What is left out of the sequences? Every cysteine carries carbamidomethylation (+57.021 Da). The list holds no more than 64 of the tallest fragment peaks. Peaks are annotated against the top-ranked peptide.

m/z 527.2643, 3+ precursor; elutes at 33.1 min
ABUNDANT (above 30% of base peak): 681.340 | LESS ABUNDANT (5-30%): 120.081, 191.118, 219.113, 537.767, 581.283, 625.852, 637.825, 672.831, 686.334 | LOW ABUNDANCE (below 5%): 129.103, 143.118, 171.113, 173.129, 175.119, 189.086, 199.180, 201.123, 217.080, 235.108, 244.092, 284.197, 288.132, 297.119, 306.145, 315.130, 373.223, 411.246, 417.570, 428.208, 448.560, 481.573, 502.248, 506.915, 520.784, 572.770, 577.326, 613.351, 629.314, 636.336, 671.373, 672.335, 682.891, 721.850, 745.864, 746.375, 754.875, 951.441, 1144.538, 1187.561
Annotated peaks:
m/z 175.12: y1 +R
m/z 411.25: y3 +HV
m/z 502.25: y7^2
m/z 537.77: y8^2 +A
m/z 581.28: y9^2 +S
m/z 637.83: y10^2 +L
m/z 681.34: y11^2 +S
m/z 754.88: y12^2 +F
m/z 219.11: b2 +AF
m/z 306.15: b3 +S
m/z 1144.54: y9-17
m/z 572.77: y9-17^2
m/z 629.31: y10-17^2
m/z 672.34: y11-18^2
m/z 672.83: y11-17^2
m/z 745.86: y12-18^2
m/z 288.13: b3-18
m/z 191.12: a2
m/z 173.13: internal SL-28
m/z 201.12: internal SL
m/z 235.11: internal FS
m/z 120.08: immonium F
What it could be:
#1 AFSLSACFREHVR (confidence 0.99)
Mods: only the fixed ones
Elemental formula: C69H106N22O19S
Matched intensity: 81%
Backbone bonds with an ion: 8 of 12

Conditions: The sample: run type: standard. Fragmentation used: HCD. The sample consists of synthetic peptides.